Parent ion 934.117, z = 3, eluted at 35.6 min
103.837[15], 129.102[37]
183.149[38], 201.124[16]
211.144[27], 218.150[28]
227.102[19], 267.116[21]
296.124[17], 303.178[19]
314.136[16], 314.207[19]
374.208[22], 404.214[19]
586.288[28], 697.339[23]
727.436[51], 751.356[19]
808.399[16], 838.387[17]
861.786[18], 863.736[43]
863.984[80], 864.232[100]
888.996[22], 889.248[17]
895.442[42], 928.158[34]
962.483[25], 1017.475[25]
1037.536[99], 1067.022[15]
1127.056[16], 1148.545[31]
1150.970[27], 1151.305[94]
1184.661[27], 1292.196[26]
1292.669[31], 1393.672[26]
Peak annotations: 751.356: y7 | 838.387: y8 | 1393.672: y13 | 697.339: y13(2+) | 895.442: y17(2+) | 1017.475: y19(2+) | 1148.545: y21(2+) | 267.116: a2
Proposed peptide: MYPIYVDEPDIAPAQMKSPGFSGMR
Match probability: 0.90
Modified residues: none; Matched intensity: 16%; Backbone bonds with an ion: 6 of 24; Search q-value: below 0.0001; Source protein: FtsX-like permease family protein (Amuc_0334, B2UMW7); Observed mass: 2799.329 Da

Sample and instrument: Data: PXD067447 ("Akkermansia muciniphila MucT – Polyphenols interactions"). Sample origin: Akkermansia muciniphila ATCC BAA-835. Experimental condition: strain: MucT (ATCC BAA-835); material: cells; medium: basal medium; treatment: vehicle control; time: 21 h. Proteins were proteolysed with trypsin. Spectra were acquired by HCD fragmentation; the instrument was Orbitrap Exploris 480.